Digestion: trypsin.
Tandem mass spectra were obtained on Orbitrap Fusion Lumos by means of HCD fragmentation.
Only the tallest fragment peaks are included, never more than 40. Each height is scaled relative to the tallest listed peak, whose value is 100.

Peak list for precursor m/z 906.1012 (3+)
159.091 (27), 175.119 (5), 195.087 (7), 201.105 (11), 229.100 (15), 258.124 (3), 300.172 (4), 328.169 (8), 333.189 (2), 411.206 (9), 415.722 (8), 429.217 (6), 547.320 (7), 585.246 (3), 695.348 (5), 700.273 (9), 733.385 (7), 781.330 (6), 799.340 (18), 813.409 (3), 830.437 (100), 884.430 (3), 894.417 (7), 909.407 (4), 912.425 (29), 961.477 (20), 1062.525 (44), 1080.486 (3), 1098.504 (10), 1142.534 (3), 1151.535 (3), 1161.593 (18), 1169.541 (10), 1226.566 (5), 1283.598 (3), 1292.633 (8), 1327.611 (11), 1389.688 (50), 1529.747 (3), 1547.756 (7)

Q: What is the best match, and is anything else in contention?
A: GHTTGMDVLWAGTPMVTMPGETLASR
Reliability: 99%
Competing matches: none found

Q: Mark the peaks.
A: y(8) = 830.437, y(13) = 1389.688, y(10) = 1062.525, b(9) = 912.425, immonium W = 159.091, y(9) = 961.477, b(8) = 799.340, y(11) = 1161.593, internal-PM = 229.100, b(13) = 1327.611, internal-PM-28 = 201.105, b(10) = 1098.504, b(11) = 1169.541, b(7) = 700.273, y(8)^2 = 415.722, y(12) = 1292.633, internal-PMV = 328.169, y(7) = 733.385, y(5) = 547.320, b(9)-18 = 894.417, y(15) = 1547.756, b(2) = 195.087, internal-TPMV = 429.217, b(8)-18 = 781.330, b(12) = 1226.566, y(13)^2 = 695.348, y(1) = 175.119, internal-LW = 300.172, y(15)-18 = 1529.747, b(6) = 585.246, y(8)-17 = 813.409, a(9) = 884.430, internal-WA = 258.124, b(11)-18 = 1151.535, b(10)-18 = 1080.486, y(3) = 333.189

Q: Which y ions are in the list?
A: y1, y3, y5, y7, y8, y9, y10, y11, y12, y13 and y15.

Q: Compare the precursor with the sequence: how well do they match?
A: With a calculated m/z of 906.1012, the error comes to 0.0 ppm.

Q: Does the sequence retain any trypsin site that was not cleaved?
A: Missed sites: 0.